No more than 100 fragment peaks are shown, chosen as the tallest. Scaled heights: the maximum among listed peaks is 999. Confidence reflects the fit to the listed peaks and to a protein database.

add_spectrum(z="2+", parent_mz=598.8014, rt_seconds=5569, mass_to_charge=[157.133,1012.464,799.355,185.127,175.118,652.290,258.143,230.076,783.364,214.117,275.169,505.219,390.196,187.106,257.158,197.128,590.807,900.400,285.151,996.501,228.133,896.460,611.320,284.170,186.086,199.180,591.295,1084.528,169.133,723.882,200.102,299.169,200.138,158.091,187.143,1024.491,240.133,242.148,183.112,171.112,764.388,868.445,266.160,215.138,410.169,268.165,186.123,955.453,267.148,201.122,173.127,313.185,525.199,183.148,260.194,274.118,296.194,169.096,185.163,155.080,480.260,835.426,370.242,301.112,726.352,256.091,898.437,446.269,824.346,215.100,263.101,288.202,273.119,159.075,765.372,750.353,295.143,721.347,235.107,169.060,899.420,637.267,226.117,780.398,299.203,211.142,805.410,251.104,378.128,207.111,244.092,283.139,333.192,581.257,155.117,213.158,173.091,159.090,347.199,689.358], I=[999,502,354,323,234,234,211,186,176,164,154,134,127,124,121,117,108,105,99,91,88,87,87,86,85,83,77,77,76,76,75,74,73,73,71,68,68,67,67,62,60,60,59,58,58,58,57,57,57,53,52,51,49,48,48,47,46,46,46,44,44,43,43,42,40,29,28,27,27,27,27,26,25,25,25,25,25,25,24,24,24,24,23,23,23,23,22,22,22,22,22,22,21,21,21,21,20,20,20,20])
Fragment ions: a2 157.13, y9 1012.46, y6 799.36, b2 185.13, y5 652.29, y2-NH3 258.14, int. GGV 214.12, y2 275.17, y4 505.22, y3 390.20, y2-H2O 257.16, int. IGG 228.13, b4 299.17, b3 242.15, int. FFD 410.17, y8 955.45, int. FFDD 525.20, int. FDD 378.13
Best hit: AIGGVFFDDQK, 0.99
Mods: none
Chemical formula: C55H81N13O17
Monoisotopic mass: 1195.5873 Da
Explained intensity: 46%
Bond coverage: 8 of 10
Order taken from the database: A1-I2, Q10-K11

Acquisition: Digested with trypsin. Mass spectrometer: Q Exactive.